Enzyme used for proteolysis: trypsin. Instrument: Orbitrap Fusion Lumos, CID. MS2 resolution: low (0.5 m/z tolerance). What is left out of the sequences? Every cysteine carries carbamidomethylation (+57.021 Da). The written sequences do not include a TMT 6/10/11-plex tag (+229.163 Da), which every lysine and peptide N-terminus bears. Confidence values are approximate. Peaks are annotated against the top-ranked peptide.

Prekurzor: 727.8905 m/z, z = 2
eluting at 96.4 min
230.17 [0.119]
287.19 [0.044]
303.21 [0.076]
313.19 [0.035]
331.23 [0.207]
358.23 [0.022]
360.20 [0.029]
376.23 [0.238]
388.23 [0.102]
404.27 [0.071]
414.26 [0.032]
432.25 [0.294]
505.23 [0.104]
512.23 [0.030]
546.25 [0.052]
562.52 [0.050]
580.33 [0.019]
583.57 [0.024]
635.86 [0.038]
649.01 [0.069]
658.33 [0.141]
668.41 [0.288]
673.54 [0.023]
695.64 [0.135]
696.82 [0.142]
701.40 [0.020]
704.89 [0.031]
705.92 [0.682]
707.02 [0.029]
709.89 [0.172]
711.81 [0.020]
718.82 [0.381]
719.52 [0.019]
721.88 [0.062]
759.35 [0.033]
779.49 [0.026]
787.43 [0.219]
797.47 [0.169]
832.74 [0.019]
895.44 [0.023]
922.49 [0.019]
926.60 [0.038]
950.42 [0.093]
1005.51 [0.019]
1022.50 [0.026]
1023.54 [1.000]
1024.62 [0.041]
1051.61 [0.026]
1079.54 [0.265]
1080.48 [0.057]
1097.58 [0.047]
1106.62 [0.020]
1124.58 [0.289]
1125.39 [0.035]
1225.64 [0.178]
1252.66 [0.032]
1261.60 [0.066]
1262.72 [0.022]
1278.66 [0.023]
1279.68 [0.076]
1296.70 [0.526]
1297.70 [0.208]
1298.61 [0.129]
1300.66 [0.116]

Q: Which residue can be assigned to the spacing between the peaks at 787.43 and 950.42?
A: They sit 162.99 apart, and that matches tyrosine (Y) (residue mass 163.06).

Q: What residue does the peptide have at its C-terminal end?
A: Lysine [K].

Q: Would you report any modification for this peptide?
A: The answer is no.

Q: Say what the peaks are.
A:
| m/z | ion |
|---|---|
| 1023.54 | y6 |
| 718.82 | parent-H2O++ |
| 432.25 | b2 |
| 1124.58 | y7 |
| 668.41 | y3 |
| 1079.54 | b7 |
| 376.23 | y1 |
| 787.43 | b5 |
| 331.23 | b1 |
| 797.47 | y4 |
| 658.33 | b4 |
| 505.23 | y2 |
| 950.42 | b6 |
| 303.21 | a1 |
| 404.27 | a2 |
| 1080.48 | b7 M+1 |
| 1024.62 | y6 M+1 |
| 926.60 | y5 |
| 1125.39 | y7 M+1 |
| 414.26 | b2-H2O |
| 779.49 | y4-H2O |
| 1051.61 | a7 |
| 358.23 | y1-H2O |
| 1106.62 | y7-H2O |
| 922.49 | a6 |
| 1005.51 | y6-H2O |

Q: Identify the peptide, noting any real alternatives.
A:
#1 TTPEEYEK: almost certain

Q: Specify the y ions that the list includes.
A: y1, y2, y3, y4, y5, y6 and y7.

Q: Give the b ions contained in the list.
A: b1, b2, b4, b5, b6 and b7.

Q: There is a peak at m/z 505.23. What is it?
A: m/z 505.23, ion y2, the last 2 residues (EK), charge 1+.